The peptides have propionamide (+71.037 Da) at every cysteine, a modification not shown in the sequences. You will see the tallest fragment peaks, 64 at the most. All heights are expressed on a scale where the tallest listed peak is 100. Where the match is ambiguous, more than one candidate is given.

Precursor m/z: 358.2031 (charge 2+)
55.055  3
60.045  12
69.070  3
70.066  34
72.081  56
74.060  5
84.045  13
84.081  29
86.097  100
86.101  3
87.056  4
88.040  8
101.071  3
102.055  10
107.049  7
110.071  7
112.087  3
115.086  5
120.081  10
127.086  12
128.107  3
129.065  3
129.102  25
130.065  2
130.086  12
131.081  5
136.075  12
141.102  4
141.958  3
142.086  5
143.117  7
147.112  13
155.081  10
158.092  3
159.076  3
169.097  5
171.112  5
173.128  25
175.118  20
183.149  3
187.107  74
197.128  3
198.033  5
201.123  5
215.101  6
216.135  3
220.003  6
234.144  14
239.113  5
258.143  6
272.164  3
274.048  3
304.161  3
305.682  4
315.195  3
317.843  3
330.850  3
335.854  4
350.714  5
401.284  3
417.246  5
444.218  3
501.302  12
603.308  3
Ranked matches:
  DVGPLSK (confidence 0.70)
Precursor neutral mass: 714.392 Da
Labelled peaks:
| m/z | ion |
|---|---|
| 60.045 | imm(S) |
| 70.066 | imm(P) |
| 72.081 | imm(V) |
| 84.081 | imm(K-NH3) |
| 86.097 | imm(L/I) |
| 88.040 | a1 |
| 127.086 | int. GP-CO |
| 129.102 | y1-H2O |
| 130.086 | y1-NH3 |
| 147.112 | y1 |
| 155.081 | int. GP |
| 173.128 | int. LS-CO |
| 187.107 | a2 |
| 201.123 | int. LS |
| 215.101 | b2 |
| 216.135 | y2-H2O |
| 234.144 | y2 |
| 501.302 | y5 |

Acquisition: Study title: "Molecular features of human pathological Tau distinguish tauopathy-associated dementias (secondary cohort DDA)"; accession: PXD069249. The biological material was derived from Homo sapiens. Sample details: material: brain tissue, Brodmann area 39; extract: sarkosyl-insoluble fraction; clinical group: corticobasal degeneration. Digest: trypsin. Peptides were fragmented with HCD and the spectra were recorded on Q Exactive HF.